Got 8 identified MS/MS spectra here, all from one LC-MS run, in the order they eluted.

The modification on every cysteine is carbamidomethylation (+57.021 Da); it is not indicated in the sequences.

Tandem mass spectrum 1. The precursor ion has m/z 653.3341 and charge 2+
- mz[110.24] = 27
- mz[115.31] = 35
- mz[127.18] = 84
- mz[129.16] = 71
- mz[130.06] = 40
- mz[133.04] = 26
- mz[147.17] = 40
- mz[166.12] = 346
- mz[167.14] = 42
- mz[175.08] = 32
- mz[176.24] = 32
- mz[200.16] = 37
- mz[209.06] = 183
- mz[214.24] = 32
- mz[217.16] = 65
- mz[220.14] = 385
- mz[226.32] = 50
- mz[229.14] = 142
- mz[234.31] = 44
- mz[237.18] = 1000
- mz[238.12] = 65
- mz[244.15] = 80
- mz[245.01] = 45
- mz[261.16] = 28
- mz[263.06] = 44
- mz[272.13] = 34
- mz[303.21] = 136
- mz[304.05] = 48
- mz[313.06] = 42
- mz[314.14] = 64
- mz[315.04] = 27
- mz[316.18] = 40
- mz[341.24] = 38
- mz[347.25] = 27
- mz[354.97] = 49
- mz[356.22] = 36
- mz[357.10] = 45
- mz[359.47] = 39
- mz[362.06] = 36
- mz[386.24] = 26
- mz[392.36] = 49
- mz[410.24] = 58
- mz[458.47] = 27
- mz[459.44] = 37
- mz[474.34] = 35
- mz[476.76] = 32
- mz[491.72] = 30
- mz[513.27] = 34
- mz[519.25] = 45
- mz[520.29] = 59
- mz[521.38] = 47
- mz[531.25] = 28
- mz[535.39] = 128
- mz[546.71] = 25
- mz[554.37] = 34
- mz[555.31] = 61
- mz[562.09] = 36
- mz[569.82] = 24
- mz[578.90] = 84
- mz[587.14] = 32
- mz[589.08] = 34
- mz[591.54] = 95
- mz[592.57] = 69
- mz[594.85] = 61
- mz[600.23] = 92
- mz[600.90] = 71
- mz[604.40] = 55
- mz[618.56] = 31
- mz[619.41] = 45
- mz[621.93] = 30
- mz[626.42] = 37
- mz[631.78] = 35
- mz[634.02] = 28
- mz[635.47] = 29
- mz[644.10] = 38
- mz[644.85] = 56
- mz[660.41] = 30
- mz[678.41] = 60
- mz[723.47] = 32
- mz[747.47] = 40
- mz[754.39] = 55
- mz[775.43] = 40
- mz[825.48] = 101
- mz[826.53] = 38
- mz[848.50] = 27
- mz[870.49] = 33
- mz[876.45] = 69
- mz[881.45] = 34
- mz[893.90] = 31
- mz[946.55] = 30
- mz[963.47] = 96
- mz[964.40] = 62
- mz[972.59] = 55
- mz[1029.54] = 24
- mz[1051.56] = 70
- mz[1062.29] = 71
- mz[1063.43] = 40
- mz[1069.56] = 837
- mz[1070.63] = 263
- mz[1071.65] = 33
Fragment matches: 237.18 (b2) | 1069.56 (y11) | 1070.63 (y11 M+1) | 209.06 (a2) | 535.39 (y11^2) | 825.48 (y9) | 591.54 (b6-H2O) | 129.16 (y1-H2O) | 1051.56 (y11-H2O) | 217.16 (y2-NH3) | 555.31 (y5) | 972.59 (y10) | 754.39 (y8) | 392.36 (y4) | 234.31 (y2) | 316.18 (b3-H2O) | 147.17 (y1) | 826.53 (y9 M+1) | 626.42 (y6) | 110.24 (imm H)
Interpretation: VHPFAGAAYGTSK
Confidence in the match: 99%
Elemental formula: C60H88N16O17; Monoisotopic mass: 1304.6513 Da; Error: +1.8 ppm

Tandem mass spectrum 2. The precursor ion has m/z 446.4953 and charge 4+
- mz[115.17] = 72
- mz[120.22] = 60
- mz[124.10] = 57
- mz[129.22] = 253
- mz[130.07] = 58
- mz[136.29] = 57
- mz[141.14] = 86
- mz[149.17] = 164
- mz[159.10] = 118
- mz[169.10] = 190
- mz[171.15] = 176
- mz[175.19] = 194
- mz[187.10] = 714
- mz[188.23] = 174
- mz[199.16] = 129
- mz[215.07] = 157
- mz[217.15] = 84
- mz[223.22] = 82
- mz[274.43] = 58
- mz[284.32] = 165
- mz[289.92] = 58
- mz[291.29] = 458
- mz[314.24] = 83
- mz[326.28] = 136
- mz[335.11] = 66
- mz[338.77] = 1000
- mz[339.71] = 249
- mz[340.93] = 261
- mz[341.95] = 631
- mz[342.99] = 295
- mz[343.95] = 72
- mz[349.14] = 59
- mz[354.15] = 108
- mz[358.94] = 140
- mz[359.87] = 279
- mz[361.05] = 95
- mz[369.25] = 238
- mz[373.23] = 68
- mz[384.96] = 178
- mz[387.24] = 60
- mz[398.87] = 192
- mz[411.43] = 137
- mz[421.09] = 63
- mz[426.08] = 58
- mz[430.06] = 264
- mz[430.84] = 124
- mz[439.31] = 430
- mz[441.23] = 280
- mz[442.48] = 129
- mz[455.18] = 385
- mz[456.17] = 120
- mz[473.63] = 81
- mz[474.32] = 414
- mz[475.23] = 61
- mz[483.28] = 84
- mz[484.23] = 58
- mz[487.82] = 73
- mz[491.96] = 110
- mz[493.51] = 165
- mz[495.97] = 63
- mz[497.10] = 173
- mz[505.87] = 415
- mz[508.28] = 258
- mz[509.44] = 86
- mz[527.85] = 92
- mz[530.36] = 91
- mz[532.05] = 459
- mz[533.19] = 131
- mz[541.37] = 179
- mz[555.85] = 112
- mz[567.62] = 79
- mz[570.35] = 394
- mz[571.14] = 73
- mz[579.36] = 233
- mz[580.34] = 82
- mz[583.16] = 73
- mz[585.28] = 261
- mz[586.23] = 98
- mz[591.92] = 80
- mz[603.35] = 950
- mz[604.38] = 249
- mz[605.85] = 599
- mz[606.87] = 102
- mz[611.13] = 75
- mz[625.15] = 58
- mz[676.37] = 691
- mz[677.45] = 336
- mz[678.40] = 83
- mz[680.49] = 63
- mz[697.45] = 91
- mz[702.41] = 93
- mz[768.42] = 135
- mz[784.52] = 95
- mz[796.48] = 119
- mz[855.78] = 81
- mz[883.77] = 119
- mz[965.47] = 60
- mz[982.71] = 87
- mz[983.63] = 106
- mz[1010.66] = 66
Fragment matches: 603.35 (y5) | 187.10 (y3^2 or b3^2) | 439.31 (b8-H2O^2) | 505.87 (b9^2) | 474.32 (y4) | 129.22 (b2^2) | 604.38 (y5 M+1) | 398.87 (b7^2) | 541.37 (b10^2) | 199.16 (y2-H2O) | 796.48 (b7) | 354.15 (b3-H2O) | 702.41 (y6) | 217.15 (y2) | 373.23 (y3) | 1010.66 (b9) | 680.49 (b6-NH3) | 475.23 (y4 M+1) | 387.24 (y7^2)
Interpretation: KKDPEVVVDAVETRPT
Confidence in the match: 99%
Elemental formula: C77H131N21O27; Monoisotopic mass: 1781.9523 Da; Error: -0.1 ppm; From protein: Transcriptional regulator (BK022_06185, A0A1S1P7Y4)

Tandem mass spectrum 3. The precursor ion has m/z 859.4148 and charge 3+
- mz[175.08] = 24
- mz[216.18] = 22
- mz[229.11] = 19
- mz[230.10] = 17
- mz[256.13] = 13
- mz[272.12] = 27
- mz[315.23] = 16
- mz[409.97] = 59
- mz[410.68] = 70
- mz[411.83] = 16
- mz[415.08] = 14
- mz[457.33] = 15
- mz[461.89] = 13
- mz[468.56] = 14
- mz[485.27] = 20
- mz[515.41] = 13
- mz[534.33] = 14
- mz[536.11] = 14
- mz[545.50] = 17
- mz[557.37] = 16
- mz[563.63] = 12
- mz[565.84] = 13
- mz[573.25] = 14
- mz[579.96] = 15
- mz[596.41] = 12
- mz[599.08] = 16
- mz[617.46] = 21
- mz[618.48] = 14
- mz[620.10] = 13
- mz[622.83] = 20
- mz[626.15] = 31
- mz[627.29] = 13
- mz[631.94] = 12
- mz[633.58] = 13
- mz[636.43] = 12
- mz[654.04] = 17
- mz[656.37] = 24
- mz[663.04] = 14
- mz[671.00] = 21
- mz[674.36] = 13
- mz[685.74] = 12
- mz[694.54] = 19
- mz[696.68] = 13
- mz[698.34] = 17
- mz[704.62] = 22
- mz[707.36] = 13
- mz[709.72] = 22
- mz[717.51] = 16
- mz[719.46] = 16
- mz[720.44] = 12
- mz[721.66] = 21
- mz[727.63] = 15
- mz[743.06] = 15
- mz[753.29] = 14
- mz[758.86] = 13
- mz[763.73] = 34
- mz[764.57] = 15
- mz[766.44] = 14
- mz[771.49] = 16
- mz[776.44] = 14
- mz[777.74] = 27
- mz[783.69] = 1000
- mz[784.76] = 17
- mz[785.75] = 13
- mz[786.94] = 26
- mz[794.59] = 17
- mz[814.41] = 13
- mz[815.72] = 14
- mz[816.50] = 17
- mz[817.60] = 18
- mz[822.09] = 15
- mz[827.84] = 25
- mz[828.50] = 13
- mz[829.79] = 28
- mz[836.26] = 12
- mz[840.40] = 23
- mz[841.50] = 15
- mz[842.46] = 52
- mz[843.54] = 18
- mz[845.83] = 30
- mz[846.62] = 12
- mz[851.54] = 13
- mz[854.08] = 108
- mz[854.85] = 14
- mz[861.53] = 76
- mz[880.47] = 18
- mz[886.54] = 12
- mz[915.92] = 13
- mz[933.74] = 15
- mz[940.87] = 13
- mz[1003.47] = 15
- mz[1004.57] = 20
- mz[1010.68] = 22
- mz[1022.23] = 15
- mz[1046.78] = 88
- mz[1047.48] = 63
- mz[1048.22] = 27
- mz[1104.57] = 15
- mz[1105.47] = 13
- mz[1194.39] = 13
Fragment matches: 1046.78 (y18^2) | 626.15 (b12^2) | 827.84 (y14^2) | 175.08 (y1) | 485.27 (b5)
Interpretation: GGDVRPIVQEQAAFSSDREQACR
Confidence in the match: 98%
Elemental formula: C105H170N36O38S; Monoisotopic mass: 2575.2197 Da; Error: +1.1 ppm

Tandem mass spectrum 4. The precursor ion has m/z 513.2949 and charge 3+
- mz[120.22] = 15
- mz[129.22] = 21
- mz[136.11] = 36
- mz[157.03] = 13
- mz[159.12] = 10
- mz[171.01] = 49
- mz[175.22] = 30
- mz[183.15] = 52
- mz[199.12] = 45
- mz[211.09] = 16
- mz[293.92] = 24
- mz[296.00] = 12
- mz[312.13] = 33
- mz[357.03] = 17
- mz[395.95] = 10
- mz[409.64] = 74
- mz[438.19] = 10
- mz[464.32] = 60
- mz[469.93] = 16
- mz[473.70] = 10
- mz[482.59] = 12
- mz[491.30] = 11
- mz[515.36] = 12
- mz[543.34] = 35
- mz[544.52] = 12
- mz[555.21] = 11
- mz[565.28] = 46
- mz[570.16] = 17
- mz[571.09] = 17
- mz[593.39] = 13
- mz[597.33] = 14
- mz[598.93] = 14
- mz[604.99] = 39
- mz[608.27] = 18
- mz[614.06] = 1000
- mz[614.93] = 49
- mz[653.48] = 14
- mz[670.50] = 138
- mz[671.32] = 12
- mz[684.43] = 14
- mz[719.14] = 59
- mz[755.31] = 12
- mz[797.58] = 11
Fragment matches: 614.06 (y11^2) | 670.50 (y12^2) | 409.64 (y11^3) | 464.32 (y8^2) | 719.14 (y13^2) | 565.28 (y10^2) | 199.12 (b2) | 604.99 (y11-H2O^2) | 543.34 (y5) | 312.13 (b3) | 175.22 (y1) | 544.52 (y5 M+1)
Interpretation: TPIPSDRLDAILAR
Confidence in the match: 99%
Elemental formula: C67H116N20O21; Monoisotopic mass: 1536.8624 Da; Error: +0.3 ppm; From protein: Peptide chain release factor 1 (prfA, A9W1A4)

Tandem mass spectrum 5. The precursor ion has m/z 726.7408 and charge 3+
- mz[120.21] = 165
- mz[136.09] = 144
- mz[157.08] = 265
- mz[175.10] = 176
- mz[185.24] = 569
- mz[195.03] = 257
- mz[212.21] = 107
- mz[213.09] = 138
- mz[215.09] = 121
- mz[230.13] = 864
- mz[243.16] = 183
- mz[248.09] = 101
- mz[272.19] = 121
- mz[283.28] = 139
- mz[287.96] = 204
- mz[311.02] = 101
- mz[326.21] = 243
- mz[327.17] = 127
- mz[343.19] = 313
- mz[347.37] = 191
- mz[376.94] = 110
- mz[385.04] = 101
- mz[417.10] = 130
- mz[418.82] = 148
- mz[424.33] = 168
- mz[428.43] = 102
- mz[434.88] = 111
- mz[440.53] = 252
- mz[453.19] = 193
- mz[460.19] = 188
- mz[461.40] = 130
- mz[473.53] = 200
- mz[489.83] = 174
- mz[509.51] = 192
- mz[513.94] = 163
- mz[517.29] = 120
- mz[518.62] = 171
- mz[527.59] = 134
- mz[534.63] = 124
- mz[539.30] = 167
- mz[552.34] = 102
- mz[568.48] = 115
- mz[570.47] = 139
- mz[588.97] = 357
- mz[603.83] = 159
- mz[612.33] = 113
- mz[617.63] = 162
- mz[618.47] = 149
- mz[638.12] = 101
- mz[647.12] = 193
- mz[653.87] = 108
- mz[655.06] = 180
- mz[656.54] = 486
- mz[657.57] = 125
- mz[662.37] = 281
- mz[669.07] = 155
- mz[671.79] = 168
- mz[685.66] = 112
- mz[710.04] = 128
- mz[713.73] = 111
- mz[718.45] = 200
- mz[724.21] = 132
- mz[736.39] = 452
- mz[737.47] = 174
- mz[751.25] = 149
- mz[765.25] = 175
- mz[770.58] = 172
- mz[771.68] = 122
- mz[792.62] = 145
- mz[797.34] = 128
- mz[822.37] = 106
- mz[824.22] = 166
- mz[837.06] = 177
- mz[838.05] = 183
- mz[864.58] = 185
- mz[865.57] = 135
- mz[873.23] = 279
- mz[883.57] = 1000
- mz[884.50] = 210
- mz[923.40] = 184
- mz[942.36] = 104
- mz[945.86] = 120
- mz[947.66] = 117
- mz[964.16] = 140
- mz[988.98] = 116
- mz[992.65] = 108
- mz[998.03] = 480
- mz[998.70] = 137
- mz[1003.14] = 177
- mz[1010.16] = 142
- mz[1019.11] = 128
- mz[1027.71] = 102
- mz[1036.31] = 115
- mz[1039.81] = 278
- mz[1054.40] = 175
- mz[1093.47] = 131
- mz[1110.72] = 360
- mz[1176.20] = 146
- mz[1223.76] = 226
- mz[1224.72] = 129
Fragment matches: 185.24 (b2) | 998.03 (y20^2) | 343.19 (y3) | 157.08 (a2 or y1-H2O) | 837.06 (y17^2) | 175.10 (y1) | 136.09 (imm Y) | 724.21 (y15^2) | 797.34 (y8) | 272.19 (b3)
Interpretation: LASYAILAEAHGALAAQALPAR
Confidence in the match: 95%
Elemental formula: C98H160N28O28; Monoisotopic mass: 2177.1957 Da; Error: +2.2 ppm

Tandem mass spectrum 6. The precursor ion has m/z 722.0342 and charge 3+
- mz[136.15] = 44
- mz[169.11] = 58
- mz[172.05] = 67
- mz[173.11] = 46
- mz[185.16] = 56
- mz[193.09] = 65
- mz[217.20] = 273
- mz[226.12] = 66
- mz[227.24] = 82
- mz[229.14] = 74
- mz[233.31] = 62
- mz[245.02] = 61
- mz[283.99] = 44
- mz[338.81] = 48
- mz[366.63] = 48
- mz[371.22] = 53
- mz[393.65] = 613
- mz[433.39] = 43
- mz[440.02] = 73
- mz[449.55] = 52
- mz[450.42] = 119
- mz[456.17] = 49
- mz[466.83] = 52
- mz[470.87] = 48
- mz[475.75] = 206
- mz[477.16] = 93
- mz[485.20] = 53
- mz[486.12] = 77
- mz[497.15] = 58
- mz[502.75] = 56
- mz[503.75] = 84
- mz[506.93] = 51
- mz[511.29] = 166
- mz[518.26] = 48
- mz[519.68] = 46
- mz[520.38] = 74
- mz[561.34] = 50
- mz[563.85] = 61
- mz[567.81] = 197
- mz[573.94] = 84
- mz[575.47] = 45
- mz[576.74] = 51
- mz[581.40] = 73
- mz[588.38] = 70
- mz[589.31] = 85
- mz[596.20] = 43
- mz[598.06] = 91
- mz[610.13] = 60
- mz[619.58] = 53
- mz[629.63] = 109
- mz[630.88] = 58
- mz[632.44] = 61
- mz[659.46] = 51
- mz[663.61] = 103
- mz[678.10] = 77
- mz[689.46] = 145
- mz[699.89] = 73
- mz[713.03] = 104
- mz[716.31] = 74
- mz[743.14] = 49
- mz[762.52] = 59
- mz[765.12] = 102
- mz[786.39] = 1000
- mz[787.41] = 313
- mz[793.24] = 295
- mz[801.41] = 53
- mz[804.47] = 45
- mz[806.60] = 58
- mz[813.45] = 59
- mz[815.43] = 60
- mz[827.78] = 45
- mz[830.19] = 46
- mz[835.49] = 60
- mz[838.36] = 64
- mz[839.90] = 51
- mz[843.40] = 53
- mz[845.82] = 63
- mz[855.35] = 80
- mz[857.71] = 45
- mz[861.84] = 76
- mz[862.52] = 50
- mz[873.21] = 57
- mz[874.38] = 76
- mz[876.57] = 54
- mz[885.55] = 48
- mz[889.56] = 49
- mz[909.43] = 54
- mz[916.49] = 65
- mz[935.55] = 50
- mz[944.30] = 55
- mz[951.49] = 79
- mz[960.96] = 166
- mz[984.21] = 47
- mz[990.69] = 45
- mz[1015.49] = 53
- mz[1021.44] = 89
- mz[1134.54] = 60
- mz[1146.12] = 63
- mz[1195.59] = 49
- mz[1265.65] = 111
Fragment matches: 786.39 (y8) | 393.65 (y8^2) | 787.41 (y8 M+1) | 217.20 (a2) | 960.96 (y18^2) | 689.46 (y7) | 450.42 (y9^2) | 1265.65 (b11) | 629.63 (y13^2) | 477.16 (y10-H2O^2 or y10-NH3^2) | 598.06 (b10^2) | 227.24 (b2-H2O) | 632.44 (y6)
Interpretation: MIPWEHLDTAAIPGEAGSLR
Confidence in the match: 90%
Elemental formula: C96H150N26O29S; Monoisotopic mass: 2163.0783 Da; Error: +1.2 ppm

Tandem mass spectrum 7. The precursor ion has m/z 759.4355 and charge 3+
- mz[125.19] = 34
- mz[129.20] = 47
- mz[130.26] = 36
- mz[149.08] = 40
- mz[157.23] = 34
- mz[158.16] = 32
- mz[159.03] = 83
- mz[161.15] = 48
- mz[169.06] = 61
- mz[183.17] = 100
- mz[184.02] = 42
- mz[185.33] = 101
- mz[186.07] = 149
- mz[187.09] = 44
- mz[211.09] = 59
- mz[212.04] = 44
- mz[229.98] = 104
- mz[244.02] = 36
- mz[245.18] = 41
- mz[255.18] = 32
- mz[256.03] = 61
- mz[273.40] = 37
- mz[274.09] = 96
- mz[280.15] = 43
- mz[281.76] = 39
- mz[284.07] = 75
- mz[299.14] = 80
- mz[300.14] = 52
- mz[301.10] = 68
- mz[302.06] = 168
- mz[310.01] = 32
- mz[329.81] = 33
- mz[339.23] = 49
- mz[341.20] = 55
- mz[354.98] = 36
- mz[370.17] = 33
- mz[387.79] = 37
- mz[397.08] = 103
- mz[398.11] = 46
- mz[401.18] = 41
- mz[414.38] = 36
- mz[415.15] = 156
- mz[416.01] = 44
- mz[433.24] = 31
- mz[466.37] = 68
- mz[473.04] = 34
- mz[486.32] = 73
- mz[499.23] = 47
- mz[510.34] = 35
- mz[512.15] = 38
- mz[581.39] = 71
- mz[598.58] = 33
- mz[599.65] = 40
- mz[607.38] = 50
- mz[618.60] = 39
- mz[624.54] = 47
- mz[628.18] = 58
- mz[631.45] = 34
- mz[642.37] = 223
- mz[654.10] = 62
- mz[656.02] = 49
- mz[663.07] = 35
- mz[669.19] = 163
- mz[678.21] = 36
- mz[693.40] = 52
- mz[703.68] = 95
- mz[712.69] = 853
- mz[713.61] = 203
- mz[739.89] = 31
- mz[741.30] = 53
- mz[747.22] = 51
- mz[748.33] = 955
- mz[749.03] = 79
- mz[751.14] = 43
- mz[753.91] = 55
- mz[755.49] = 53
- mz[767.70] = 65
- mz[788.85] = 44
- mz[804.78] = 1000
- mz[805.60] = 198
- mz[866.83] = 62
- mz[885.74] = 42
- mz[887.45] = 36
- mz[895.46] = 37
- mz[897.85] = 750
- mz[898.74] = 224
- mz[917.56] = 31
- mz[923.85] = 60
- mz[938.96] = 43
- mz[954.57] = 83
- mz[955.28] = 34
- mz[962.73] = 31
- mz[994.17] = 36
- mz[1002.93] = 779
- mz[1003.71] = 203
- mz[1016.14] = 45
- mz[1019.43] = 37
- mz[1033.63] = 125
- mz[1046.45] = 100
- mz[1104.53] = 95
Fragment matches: 804.78 (y16^2) | 748.33 (y7) | 712.69 (y14^2) | 1002.93 (y19^2) | 897.85 (y17^2) | 669.19 (b6) | 415.15 (y3-NH3) | 186.07 (b2) | 1046.45 (y20^2) | 159.03 (imm W) | 416.01 (y3-NH3 M+1) | 370.17 (b4)
Interpretation: NASPLWLAPAPLLLASASATRR
Confidence in the match: 90%
Elemental formula: C103H170N30O28; Monoisotopic mass: 2275.2801 Da; Error: +2.0 ppm

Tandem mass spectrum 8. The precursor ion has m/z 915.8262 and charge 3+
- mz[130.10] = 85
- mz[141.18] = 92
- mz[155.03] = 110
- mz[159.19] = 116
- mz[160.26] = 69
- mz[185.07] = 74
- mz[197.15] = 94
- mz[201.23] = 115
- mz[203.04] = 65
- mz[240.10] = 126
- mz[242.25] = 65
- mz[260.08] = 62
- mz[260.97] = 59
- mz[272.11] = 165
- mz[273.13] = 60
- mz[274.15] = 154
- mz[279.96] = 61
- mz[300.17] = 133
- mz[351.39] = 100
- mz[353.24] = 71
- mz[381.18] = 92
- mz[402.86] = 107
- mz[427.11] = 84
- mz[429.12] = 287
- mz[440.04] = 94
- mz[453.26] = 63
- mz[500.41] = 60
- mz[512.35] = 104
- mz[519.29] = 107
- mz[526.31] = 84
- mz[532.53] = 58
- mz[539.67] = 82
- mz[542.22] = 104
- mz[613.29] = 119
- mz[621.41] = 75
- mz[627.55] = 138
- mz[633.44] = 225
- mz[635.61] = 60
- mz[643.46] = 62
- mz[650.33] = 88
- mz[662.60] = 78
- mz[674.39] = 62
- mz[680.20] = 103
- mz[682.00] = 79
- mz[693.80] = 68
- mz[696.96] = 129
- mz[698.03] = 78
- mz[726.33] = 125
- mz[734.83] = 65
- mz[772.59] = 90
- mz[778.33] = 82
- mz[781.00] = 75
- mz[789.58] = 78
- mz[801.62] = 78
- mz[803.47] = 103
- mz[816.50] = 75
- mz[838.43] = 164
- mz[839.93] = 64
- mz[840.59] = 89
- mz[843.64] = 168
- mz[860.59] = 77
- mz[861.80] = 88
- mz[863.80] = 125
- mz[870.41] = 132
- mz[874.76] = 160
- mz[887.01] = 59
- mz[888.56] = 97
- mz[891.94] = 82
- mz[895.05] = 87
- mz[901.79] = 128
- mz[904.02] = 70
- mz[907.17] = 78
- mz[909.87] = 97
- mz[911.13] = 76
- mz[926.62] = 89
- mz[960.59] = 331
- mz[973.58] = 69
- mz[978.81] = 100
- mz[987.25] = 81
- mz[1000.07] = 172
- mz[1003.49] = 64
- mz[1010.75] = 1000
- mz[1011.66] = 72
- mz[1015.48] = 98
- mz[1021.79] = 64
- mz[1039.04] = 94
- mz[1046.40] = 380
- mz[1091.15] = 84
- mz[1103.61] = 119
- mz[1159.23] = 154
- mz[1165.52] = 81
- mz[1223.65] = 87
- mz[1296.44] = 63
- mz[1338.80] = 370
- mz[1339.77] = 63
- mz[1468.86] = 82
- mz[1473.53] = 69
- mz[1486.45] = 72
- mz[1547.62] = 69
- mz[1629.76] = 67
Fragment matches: 1010.75 (y19^2) | 1046.40 (y20^2) | 1338.80 (y12) | 429.12 (b3) | 272.11 (a2) | 1159.23 (y22^2) | 300.17 (b2) | 726.33 (b6) | 159.19 (imm W) | 542.22 (b4) | 909.87 (p-H2O^3) | 926.62 (y17^2) | 1223.65 (y23^2 or y11-H2O) | 1165.52 (b11) | 801.62 (b15-H2O^2) | 621.41 (y11^2) | 1339.77 (y12 M+1)
Interpretation: IWELLAPAAEALEPDHPLAASVLYR
Confidence in the match: 90%
Elemental formula: C128H197N31O36; Monoisotopic mass: 2744.4538 Da; Error: +1.1 ppm

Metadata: The analysed material came from Methylorubrum extorquens PA1. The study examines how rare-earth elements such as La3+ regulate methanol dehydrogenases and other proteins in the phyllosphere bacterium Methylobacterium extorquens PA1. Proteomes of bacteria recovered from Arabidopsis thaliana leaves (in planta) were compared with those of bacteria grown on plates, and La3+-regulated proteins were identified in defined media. Recorded for this sample: strain: PA1; material: bacterial cells. Proteins were cut into peptides with trypsin. Measured on Orbitrap Fusion (HCD). The fragment scans are low resolution (about ±0.5 m/z).